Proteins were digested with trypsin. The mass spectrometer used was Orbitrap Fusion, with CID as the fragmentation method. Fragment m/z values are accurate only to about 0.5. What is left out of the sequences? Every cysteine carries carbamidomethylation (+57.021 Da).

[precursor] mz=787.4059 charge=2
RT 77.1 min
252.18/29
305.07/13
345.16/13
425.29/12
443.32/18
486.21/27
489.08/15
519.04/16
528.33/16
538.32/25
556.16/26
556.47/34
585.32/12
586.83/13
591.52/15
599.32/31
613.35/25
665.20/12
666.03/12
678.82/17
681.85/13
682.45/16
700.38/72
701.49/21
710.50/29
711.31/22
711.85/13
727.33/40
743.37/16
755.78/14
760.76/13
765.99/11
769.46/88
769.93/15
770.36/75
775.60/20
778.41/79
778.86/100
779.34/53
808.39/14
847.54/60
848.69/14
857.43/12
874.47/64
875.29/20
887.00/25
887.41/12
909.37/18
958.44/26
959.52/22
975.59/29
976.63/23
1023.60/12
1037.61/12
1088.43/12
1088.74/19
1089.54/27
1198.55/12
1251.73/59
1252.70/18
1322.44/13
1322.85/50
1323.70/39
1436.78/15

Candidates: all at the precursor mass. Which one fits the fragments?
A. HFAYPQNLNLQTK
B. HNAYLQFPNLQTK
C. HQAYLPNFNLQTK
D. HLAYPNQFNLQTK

HNAYLQFPNLQTK, option B. The counts of b and y ions that match are 8 for A, 14 for B, 7 for C and 8 for D.

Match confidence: very strong, 99%
Peak assignments:
778.86 prec-H2O^2
700.38 y6
874.47 b7
847.54 y7
1251.73 y10
1322.85 y11
727.33 b6
1323.70 y11 iso1
599.32 b5
975.59 y8
252.18 b2
486.21 b4
976.63 y8 iso1
701.49 y6 iso1
875.29 b7 iso1
1088.74 y9
1252.70 y10 iso1
682.45 y6-H2O
1436.78 y12
848.69 y7 iso1
1198.55 b10
857.43 b7-NH3